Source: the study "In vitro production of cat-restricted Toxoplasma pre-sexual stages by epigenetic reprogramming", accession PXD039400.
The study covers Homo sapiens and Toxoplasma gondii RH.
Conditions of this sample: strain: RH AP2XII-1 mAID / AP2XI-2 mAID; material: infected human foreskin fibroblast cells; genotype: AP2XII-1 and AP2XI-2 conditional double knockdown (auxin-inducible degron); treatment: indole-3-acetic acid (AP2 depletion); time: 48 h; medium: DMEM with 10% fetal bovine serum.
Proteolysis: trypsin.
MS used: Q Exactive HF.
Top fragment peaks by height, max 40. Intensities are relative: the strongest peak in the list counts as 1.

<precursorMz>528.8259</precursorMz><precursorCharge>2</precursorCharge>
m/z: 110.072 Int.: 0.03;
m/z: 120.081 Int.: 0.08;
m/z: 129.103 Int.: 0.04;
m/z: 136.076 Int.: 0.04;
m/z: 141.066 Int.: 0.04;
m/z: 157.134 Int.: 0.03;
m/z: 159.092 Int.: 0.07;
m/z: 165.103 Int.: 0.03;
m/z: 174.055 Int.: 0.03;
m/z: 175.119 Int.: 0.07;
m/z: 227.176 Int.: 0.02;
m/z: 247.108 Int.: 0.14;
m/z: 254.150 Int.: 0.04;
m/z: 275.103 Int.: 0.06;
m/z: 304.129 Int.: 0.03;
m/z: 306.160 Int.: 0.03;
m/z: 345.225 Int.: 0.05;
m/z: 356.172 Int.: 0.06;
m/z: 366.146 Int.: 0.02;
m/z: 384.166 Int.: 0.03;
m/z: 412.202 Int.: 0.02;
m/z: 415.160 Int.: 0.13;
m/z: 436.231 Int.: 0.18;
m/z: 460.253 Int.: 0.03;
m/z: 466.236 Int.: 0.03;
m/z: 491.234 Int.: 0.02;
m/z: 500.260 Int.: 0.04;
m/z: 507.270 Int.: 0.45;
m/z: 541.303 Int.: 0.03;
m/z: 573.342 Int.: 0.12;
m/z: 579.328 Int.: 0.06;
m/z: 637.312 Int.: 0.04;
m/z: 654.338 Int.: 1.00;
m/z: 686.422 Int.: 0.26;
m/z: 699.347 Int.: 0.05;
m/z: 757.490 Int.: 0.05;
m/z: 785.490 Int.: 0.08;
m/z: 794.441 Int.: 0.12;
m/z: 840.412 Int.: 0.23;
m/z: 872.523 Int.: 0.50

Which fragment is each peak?
175.119 = y1 +R | 345.225 = y3 +VA | 460.253 = y4 +D | 573.342 = y5 +I | 686.422 = y6 +L | 785.490 = y7 +V | 872.523 = y8 +S | 254.150 = b3-H2O | 157.134 = a2

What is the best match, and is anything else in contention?
ALSVLIDVAR [high, 99%]
Looks chimeric with: GGTWFAGFGR (2+, m/z 528.26): 436.231 = y4 | 507.270 = y5 | 654.338 = y6 | 840.412 = y7